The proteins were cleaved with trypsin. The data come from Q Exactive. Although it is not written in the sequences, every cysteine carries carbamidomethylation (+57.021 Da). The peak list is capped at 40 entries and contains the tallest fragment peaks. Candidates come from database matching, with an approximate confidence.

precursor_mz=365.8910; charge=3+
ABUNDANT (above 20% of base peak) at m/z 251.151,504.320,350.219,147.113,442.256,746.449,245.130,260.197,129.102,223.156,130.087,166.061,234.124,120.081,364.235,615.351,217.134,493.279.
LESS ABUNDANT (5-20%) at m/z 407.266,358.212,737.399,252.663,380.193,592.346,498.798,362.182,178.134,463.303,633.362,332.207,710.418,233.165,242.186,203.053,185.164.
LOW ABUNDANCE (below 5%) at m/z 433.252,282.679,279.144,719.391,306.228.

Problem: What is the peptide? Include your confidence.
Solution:
1. VLHIEPFLK (prob. 0.99)

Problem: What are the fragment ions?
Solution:
147.113  y1
260.197  y2
407.266  y3
504.320  y4
252.663  y4^2+
633.362  y5
746.449  y6
442.256  y7^2+
498.798  y8^2+
350.219  b3
463.303  b4
592.346  b5
129.102  y1-H2O
130.087  y1-NH3
242.186  y2-H2O
615.351  y5-H2O
433.252  y7-H2O^2+
332.207  b3-H2O
185.164  a2
217.134  int. PF-CO
223.156  int. LH-CO
245.130  int. PF
251.151  int. LH
358.212  int. PFL
362.182  int. HIE-H2O
364.235  int. LHI
380.193  int. HIE
493.279  int. LHIE
120.081  imm(F)

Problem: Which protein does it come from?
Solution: Multifunctional fusion protein (secF, Q57CH6), residues 525 to 533.